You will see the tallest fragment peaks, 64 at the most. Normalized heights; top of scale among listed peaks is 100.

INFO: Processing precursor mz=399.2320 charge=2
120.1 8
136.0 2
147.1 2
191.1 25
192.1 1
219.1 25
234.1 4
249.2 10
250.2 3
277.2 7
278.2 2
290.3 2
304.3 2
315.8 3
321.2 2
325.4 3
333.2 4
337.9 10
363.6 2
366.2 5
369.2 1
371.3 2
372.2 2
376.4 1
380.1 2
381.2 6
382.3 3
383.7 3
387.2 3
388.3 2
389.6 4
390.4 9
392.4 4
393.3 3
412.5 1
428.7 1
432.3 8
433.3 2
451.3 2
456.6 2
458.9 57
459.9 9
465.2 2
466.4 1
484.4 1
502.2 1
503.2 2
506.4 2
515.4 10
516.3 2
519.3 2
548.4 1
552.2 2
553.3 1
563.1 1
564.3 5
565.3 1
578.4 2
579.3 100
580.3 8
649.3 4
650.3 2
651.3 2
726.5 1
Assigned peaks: 120.1 is immonium F, 191.1 is a2, 219.1 is b2, 234.1 is y2, 333.2 is y3, 337.9 is a3, 366.2 is b3, 390.4 is parent-H2O++, 432.3 is y4, 433.3 is y4 isotope, 465.2 is b4, 564.3 is b5, 565.3 is b5 isotope, 579.3 is y5, 580.3 is y5 isotope, 651.3 is b6
Potential peptides:
1. AFFVVSK, near certain, 99%
Mods: none
Calculated mass: 796.4483 Da
Precursor error: +1.4 ppm
Share of listed intensity explained: 55%
Bonds covered: 5 of 6
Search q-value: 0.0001
Observed mass: 796.449 Da

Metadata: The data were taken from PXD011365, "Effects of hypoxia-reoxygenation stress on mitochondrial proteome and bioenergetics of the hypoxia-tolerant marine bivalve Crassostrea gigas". The sample originates from Magallana gigas. Sample details: material: gill mitochondria; extract: phosphoprotein-enriched mitochondrial proteins. The proteins had been digested by trypsin. Fragment masses are of low resolution, good to about 0.5 m/z.